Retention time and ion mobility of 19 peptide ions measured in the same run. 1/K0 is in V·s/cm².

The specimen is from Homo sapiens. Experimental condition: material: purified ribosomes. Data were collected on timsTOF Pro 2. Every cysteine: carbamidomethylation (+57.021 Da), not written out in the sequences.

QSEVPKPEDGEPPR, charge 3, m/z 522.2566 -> 1/K0 0.836, RT 23.1 min
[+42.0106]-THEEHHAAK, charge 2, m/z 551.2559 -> 1/K0 0.845, RT 1.4 min
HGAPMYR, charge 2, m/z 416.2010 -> 1/K0 0.779, RT 10.6 min
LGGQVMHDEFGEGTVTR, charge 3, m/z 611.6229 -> 1/K0 0.809, RT 48.7 min
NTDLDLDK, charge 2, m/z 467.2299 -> 1/K0 0.793, RT 29.0 min
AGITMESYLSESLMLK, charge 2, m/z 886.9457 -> 1/K0 1.113, RT 100.8 min
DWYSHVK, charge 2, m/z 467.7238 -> 1/K0 0.788, RT 29.5 min
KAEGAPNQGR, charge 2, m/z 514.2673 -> 1/K0 0.805, RT 6.7 min
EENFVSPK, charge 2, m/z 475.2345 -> 1/K0 0.834, RT 26.5 min
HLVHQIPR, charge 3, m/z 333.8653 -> 1/K0 0.710, RT 14.5 min
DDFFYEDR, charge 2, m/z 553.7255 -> 1/K0 0.838, RT 55.3 min
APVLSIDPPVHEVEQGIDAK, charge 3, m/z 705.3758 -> 1/K0 0.929, RT 76.9 min
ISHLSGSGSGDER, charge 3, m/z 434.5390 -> 1/K0 0.727, RT 10.0 min
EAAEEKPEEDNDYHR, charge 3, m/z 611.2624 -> 1/K0 0.842, RT 11.1 min
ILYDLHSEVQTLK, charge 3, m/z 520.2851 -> 1/K0 0.793, RT 63.6 min
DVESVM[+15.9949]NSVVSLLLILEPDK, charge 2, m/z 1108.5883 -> 1/K0 1.232, RT 106.3 min
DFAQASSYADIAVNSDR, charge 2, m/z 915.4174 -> 1/K0 1.102, RT 70.2 min
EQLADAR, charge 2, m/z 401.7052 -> 1/K0 0.769, RT 12.6 min
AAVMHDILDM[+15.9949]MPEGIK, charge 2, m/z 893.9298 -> 1/K0 1.113, RT 78.1 min